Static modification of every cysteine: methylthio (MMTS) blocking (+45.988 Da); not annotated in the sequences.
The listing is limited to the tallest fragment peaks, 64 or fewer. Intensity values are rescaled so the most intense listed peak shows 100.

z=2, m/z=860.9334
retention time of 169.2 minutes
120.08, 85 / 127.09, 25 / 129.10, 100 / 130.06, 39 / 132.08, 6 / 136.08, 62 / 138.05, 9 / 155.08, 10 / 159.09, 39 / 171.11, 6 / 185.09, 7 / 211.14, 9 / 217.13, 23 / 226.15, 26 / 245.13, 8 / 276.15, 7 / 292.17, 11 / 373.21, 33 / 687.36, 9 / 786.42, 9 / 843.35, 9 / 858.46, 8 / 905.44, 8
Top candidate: none found

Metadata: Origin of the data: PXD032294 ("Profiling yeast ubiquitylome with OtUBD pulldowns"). Species of origin: Saccharomyces cerevisiae. Experimental condition: material: whole cell lysate, affinity pulldown eluate; medium: YPD; time: mid-exponential phase. The protease here was trypsin. Analysis was carried out on Q Exactive.